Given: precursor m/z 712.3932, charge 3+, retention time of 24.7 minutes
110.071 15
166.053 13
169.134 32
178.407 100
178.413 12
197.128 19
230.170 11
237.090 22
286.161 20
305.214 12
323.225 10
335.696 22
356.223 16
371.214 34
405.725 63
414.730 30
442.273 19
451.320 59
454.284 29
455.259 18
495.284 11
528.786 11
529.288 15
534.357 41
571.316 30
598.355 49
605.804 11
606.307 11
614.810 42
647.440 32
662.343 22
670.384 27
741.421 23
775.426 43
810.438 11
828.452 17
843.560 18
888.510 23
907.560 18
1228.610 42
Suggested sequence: [+304.2071]-HEVASVEGDPVIM[+15.9949]K[+304.2071]
Confidence: 0.99
Molecular formula: C81[13C]14H157N19[15N]4O29S
Calculated mass: 2134.1589 Da
Error: -0.5 ppm
Bonds covered: 10 of 13
Source protein: Nondiscriminating glutamyl-tRNA synthetase EARS2, mitochondrial (EARS2, Q5JPH6)
Taxon: Homo sapiens
Observed mass: 2134.158 Da
Order taken from the database: V6-E7, G8-D9, P10-V11
Labelled peaks: imm(H) 110.07, int(PV-CO) 169.13, int(PV) 197.13, b2++ 286.16, cleaved tag 305.21, b3++ 335.70, y3++ 356.22, b4++ 371.21, b5-H2O++ 405.73, b5++ 414.73, b1 442.27, y1 451.32, y5++ 454.28, b6-H2O++ 455.26, b7++ 528.79, y2-CH4SO 534.36, b2 571.32, y2 598.36, b9-H2O++ 605.80, b9-H2O++ isotope 606.31, b9++ 614.81, y3-CH4SO 647.44, b3 670.38, b4 741.42, b5-H2O 810.44, b5 828.45, y5-CH4SO 843.56, y5 907.56, b9 1228.61

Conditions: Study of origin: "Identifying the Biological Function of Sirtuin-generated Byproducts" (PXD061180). Derived from Homo sapiens. Conditions of this sample: strain: HCT116; material: cell lysate; extract: soluble fraction after 48-58 °C heat gradient; multiplexed treatments: water control, O-acetyl-ADP-ribose, ADP-ribose, nicotinamide, NAD, AMP (1 mM each). Protein digestion was performed with trypsin. The peptide ions were fragmented by HCD; the mass spectrometer was Orbitrap Fusion Lumos.